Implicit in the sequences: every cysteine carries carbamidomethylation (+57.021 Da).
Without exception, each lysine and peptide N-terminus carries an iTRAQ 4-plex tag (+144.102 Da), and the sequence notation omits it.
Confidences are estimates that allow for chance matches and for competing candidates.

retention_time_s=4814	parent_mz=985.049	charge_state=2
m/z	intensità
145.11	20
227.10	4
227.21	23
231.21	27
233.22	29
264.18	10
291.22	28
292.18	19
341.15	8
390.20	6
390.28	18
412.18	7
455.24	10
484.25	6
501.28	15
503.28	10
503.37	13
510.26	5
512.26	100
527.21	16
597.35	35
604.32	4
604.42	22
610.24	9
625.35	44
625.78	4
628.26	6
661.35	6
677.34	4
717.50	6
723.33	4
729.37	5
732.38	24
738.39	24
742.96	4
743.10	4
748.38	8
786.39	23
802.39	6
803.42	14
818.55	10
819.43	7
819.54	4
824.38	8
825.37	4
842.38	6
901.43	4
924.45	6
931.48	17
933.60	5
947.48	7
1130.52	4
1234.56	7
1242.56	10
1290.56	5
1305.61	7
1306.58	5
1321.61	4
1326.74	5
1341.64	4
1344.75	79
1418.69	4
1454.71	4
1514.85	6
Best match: FYGIPENADTITLVK, probability 99%
Modified residues: only the fixed ones
Chemical formula: C86[13C]6H145N19[15N]2O26
Calculated monoisotopic mass: 1968.0812 Da
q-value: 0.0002
Protein match: Dihydroorotase (pyrC, Q5F9Y1)
Fragment annotation:
- 291.22: y1 +K
- 390.28: y2 +V
- 503.37: y3 +L
- 604.42: y4 +T
- 717.50: y5 +I
- 818.55: y6 +T
- 1344.75: y11
- 1514.85: y13 +GI
- 292.18: b1 +F
- 455.24: b2 +Y
- 512.26: b3 +G
- 625.35: b4 +I
- 1326.74: y11-H2O
- 947.48: b7-H2O
- 264.18: a1
- 597.35: a4
- 227.10: int(PE)
- 341.15: int(PEN)
- 412.18: int(PENA)
- 527.21: int(PENAD)
- 628.26: int(PENADT)
- 145.11: whole tag

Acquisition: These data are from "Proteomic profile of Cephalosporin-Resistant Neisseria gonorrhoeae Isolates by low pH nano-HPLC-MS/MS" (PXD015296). This sample is of Neisseria gonorrhoeae origin. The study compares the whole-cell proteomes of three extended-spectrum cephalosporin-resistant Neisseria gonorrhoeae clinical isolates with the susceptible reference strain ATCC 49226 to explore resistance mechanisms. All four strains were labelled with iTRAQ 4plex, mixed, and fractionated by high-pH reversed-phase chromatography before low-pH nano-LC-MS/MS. Recorded for this sample: material: cells; medium: GC agar; time: 20 h growth; extract: whole-cell lysate, tryptic peptides; itraq channels: reference strain ATCC 49226 (114) and three cephalosporin-resistant clinical isolates (115, 116, 117). The protease used was trypsin. Mass spectrometer: Q Exactive.